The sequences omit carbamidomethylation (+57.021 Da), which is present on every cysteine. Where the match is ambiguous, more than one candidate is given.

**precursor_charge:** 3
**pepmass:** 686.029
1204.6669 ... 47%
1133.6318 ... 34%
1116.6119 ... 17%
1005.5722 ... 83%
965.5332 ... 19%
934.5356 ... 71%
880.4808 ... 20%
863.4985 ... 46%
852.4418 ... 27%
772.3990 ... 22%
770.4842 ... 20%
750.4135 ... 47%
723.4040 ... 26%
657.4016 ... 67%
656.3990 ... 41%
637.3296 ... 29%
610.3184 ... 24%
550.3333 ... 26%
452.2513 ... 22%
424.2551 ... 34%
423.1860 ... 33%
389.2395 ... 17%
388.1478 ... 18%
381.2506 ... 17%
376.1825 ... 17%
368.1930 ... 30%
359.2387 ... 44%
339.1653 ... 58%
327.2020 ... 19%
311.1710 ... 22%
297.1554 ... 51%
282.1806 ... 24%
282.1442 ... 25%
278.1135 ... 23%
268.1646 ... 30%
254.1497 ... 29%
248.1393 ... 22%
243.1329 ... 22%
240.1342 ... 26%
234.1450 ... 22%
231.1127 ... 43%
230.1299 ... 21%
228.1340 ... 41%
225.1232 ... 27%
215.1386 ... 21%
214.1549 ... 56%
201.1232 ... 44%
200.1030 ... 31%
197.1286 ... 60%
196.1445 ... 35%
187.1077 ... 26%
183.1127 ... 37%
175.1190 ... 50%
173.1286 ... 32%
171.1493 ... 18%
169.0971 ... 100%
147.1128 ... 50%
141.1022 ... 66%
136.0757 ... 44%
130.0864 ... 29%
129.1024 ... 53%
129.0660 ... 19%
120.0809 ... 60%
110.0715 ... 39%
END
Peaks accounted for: 339.1653 is b4-NH3+; 214.1549 is a2+; 129.1024 is y1-H2O+; 147.1128 is y1+; 110.0715 is imm H; 423.1860 is y3+; 130.0864 is y1-NH3+; 225.1232 is b2-NH3+; 550.3333 is b6-H2O+; 282.1442 is b3-NH3+; 772.3990 is y6+; 452.2513 is b5-NH3+; 965.5332 is b11-H2O+
Likeliest peptide: QLGGLVVSSAAEATHLVM[Oxidation]EK
Confidence in the match: low, 60%
Also possible: none

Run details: Species in the dataset: Spodoptera frugiperda and Trichoplusia ni. Experimental condition: strain: Sf21; material: cells; extract: tryptic peptides, high pH reversed-phase prefractionated; method: MaxQuant Andromeda peak list, HCD FTMS. Digestion of the proteins employed trypsin. Where isotope peaks gave a fragment's charge, it was converted to its singly charged m/z.